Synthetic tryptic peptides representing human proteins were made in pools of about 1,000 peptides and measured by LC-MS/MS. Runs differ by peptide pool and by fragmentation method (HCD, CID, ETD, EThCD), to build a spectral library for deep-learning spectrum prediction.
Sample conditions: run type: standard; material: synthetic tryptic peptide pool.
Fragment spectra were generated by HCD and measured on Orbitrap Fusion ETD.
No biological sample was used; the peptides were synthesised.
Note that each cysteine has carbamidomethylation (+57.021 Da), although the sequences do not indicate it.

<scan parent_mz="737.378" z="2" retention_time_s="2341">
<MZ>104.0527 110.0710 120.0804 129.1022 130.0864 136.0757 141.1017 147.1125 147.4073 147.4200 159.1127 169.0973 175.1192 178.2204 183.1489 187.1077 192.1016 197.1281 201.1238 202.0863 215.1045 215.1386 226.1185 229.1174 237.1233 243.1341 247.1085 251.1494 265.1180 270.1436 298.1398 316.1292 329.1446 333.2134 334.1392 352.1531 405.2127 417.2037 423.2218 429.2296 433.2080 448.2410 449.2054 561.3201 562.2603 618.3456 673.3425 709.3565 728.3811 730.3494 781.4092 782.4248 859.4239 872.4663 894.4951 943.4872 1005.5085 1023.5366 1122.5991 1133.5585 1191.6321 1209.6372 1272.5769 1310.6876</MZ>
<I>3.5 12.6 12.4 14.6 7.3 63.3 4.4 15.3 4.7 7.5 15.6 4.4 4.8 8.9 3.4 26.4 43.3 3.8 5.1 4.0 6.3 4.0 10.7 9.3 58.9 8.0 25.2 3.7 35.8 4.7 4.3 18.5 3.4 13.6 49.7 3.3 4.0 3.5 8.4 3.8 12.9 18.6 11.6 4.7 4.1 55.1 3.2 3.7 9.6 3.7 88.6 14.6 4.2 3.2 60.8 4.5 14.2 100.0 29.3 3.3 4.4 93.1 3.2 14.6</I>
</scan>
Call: YTSVEIYGLDSVK - 0.99
Mods: none
Molecular formula: C67H104N14O23
Calculated monoisotopic mass: 1472.7399 Da
Explained intensity: 79%
Cleavages seen: 11 of 12
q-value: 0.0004
Measured neutral mass: 1472.741 Da
Peptide ends: one end was not made by the enzyme
Explained peaks: 129.1022 y1-H2O | 130.0864 y1-NH3 | 136.0757 imm Y | 147.1125 y1 | 159.1127 int. SV-CO | 169.0973 int. SV-H2O | 187.1077 int. SV | 201.1238 int. VE-CO | 215.1386 int. EI-CO | 229.1174 int. VE | 237.1233 a2 | 243.1341 int. EI | 247.1085 b2-H2O | 265.1180 b2 | 333.2134 y3 | 334.1392 b3-H2O | 352.1531 b3 | 417.2037 int. TSVE | 429.2296 int. SVEI | 433.2080 b4-H2O | 448.2410 y4 | 449.2054 int. YGLD | 561.3201 y5 | 618.3456 y6 | 781.4092 y7 | 782.4248 y7 isotope | 894.4951 y8 | 1023.5366 y9 | 1122.5991 y10 | 1191.6321 y11-H2O | 1209.6372 y11 | 1310.6876 y12